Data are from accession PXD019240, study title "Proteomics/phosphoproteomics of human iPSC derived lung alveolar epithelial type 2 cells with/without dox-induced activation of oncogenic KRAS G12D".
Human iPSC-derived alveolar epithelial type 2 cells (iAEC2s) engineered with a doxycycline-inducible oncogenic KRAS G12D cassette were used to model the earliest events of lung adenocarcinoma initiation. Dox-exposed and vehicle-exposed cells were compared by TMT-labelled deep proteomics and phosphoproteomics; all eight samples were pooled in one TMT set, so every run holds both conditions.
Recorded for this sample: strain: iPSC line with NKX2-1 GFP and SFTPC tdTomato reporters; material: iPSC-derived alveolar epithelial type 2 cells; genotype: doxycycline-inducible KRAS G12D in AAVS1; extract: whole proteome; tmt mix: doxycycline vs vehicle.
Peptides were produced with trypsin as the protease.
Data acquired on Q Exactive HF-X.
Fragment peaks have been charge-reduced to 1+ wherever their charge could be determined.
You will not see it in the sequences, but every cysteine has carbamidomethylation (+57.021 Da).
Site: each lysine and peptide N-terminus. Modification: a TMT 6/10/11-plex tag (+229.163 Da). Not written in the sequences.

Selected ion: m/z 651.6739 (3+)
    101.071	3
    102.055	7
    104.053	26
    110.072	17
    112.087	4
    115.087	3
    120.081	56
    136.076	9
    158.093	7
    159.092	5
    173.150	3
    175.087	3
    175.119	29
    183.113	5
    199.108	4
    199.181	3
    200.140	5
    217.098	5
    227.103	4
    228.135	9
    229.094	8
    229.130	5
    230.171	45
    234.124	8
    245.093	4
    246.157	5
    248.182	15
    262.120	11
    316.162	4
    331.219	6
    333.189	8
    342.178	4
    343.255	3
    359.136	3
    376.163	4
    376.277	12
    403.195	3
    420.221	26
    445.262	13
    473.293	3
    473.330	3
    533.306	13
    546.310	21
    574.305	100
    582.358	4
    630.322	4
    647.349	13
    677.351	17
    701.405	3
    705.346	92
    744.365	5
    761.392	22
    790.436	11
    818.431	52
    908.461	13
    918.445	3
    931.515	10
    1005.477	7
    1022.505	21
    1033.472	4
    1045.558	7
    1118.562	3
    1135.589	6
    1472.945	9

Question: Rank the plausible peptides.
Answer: TNEMLLNFNNLSSAR
Match confidence: 0.99
Other contenders: none in contention

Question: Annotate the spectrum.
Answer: [(102.055, "Imm-E"), (104.053, "Imm-M"), (112.087, "Imm-R-NH3"), (120.081, "Imm-F"), (158.093, "y1-NH3"), (175.119, "y1"), (200.140, "internal LN-CO"), (228.135, "internal LN"), (229.094, "internal NN"), (229.130, "y2-NH3"), (230.171, "cleaved tag"), (234.124, "internal NF-CO"), (246.157, "y2"), (262.120, "internal NF"), (316.162, "y3-NH3"), (331.219, "b1"), (333.189, "y3"), (342.178, "internal NNL"), (376.163, "internal NFN"), (403.195, "y4-NH3"), (420.221, "y4"), (445.262, "b2"), (533.306, "y5"), (546.310, "a3"), (574.305, "b3"), (630.322, "y6-NH3"), (647.349, "y6"), (677.351, "a4"), (705.346, "b4"), (744.365, "y7-NH3"), (761.392, "y7"), (790.436, "a5"), (818.431, "b5"), (908.461, "y8"), (931.515, "b6"), (1005.477, "y9-NH3"), (1022.505, "y9"), (1045.558, "b7"), (1118.562, "y10-NH3"), (1135.589, "y10")]

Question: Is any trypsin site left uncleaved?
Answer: Missed cleavages: none.